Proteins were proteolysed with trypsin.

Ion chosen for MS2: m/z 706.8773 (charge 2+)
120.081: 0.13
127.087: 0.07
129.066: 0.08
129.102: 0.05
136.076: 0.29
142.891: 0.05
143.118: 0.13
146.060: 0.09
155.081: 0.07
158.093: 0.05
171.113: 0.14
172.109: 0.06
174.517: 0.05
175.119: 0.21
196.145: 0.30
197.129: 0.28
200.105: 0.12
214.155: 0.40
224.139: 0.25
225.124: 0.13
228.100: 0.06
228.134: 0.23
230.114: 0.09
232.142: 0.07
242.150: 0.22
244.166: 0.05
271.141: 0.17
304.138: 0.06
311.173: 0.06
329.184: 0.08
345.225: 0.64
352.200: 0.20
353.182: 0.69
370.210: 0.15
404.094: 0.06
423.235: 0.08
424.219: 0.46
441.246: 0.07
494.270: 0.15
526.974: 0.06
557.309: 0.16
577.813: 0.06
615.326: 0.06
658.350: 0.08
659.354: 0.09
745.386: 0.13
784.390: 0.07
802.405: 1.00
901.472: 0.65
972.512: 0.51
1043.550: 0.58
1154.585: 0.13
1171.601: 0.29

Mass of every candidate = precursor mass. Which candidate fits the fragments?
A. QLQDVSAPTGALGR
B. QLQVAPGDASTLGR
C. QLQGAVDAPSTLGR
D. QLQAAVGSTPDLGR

D, i.e. QLQAAVGSTPDLGR. b and y ions that find a matching peak: 7 for A, 7 for B, 7 for C and 14 for D.

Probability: 0.99
Peak annotations: {"y1+": 175.119, "y2+": 232.142, "y3+": 345.225, "y5+": 557.309, "y6+": 658.350, "y7+": 745.386, "y8+": 802.405, "y9+": 901.472, "y10+": 972.512, "y11+": 1043.550, "y12+": 1171.601, "b2+": 242.150, "b3+": 370.210, "b4+": 441.246, "y1-NH3+": 158.093, "y8-H2O+": 784.390, "y12-NH3+": 1154.585, "b2-H2O+": 224.139, "b2-NH3+": 225.124, "b3-H2O+": 352.200, "b3-NH3+": 353.182, "b4-H2O+": 423.235, "b4-NH3+": 424.219, "b5-H2O+": 494.270, "a2+": 214.155, "internal AV-CO": 143.118, "internal AV": 171.113, "internal QA-CO": 172.109, "internal QA": 200.105, "internal AVG": 228.134, "internal QAA": 271.141}